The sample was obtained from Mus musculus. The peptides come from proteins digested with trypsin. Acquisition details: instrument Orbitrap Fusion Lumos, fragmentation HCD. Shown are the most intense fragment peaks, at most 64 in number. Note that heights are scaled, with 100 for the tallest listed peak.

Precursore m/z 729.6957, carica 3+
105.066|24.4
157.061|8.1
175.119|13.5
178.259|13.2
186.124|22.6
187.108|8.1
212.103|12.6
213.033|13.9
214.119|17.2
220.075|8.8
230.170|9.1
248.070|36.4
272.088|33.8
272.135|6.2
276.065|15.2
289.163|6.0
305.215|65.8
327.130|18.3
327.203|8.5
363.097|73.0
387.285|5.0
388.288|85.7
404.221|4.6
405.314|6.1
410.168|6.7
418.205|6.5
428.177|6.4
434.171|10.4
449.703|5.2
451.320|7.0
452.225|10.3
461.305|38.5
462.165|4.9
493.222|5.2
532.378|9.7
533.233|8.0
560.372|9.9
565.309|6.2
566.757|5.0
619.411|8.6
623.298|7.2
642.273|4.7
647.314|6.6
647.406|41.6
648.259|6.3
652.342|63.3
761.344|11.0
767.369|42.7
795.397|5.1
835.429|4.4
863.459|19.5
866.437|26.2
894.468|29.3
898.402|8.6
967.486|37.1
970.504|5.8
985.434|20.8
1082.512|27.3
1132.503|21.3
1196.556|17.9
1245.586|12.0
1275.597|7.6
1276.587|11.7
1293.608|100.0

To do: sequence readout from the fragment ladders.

Taking the precursor at m/z 729.6957 with its charge of 3+, we get a neutral mass of 2186.065 Da.

y ions: C-terminus first, starting mass water plus a proton (19.018):
y1 175.119: +156.101 = R
y2 289.163: +114.044 = N
y3 452.225: +163.062 = Y
y4 565.309: +113.084 = L/I
y5 652.342: +87.033 = S
y6 767.369: +115.027 = D
y7 866.437: +99.068 = V
y8 967.486: +101.049 = T
y9 1082.512: +115.026 = D
y10 1196.556: +114.044 = N
y11 1293.608: +97.052 = P
Last y -> MH+ (whole peptide): 893.46 = a gap, left open

b series, read from the N-terminus, beginning at a proton (1.007):
b2 248.070: +247.063 = a gap consistent with C(+57.02) + S
b3 363.097: +115.027 = D
b4 462.165: +99.068 = V
b5 894.468: +432.303 = K(+304.21)

So far the sequence reads [247.063]DVK(+304.21)PNDTVDSLYNR, with masses in place of the unread parts. Any L could be I.

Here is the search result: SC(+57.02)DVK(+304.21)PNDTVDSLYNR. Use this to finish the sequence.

247.063 Da is SC(+57.02), whose residues add up to 247.063.
Calculated mass 2186.060 Da; observed 2186.065 Da.

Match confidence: 0.99
Matched peaks: 175.12 = y1 | 212.10 = internal PN | 220.08 = a2 | 248.07 = b2 | 272.14 = y2-NH3 | 276.07 = internal C(+57.02)D | 289.16 = y2 | 305.22 = cleaved tag | 327.13 = internal PND | 363.10 = b3 | 428.18 = internal PNDT | 434.17 = a4 | 452.23 = y3 | 462.17 = b4 | 532.38 = internal VK(+304.21) | 565.31 = y4 | 642.27 = internal PNDTVD | 647.31 = y11^2 | 647.41 = internal DVK(+304.21) | 652.34 = y5 | 767.37 = y6 | 863.46 = y12^2 | 866.44 = y7 | 894.47 = b5 | 967.49 = y8 | 970.50 = y14^2 | 1082.51 = y9 | 1196.56 = y10 | 1275.60 = y11-H2O | 1276.59 = y11-NH3 | 1293.61 = y11